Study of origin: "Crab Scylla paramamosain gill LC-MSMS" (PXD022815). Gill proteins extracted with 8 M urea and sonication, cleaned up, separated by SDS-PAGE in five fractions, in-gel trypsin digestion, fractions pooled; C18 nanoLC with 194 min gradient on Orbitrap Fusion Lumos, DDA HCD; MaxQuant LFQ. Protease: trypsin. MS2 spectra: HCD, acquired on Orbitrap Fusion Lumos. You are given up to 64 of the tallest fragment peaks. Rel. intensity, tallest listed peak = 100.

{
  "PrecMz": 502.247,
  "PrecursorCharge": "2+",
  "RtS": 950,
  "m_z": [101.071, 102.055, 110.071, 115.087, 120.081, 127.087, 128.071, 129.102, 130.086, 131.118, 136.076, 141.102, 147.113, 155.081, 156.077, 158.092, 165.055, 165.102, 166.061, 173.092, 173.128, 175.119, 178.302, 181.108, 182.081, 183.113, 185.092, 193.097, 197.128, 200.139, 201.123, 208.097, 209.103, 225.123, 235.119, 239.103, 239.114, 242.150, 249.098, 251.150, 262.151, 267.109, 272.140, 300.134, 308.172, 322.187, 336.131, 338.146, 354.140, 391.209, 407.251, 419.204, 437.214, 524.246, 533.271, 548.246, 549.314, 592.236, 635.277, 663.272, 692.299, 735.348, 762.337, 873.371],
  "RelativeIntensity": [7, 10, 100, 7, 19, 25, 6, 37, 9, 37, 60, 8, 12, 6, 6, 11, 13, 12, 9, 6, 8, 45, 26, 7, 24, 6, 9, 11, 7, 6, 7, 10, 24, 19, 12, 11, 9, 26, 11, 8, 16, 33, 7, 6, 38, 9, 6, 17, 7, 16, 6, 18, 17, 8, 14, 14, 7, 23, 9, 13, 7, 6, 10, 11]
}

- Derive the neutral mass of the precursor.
  Subtract 1.00728 from the m/z and multiply the result by 2: 1002.479 Da.

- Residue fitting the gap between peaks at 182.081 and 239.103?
  The residue mass of glycine (G) is 57.021, which matches the gap of 57.022.

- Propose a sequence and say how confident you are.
  LQVAHESGY
P(correct): 0.99

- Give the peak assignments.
  182.08 = y1, 239.10 = y2, 592.24 = y5, 663.27 = y6, 762.34 = y7, 242.15 = b2, 549.31 = b5, 873.37 = y8-NH3, 225.12 = b2-NH3, 308.17 = int VAH, 336.13 = int HES-H2O, 338.15 = int AHE, 354.14 = int HES, 437.21 = int VAHE, 101.07 = immonium Q, 102.06 = immonium E, 110.07 = immonium H, 136.08 = immonium Y

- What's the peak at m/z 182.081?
  What appears at m/z 182.081 is y1, namely the last residue (Y), charge 1+.

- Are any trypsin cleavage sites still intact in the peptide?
  Count: 0.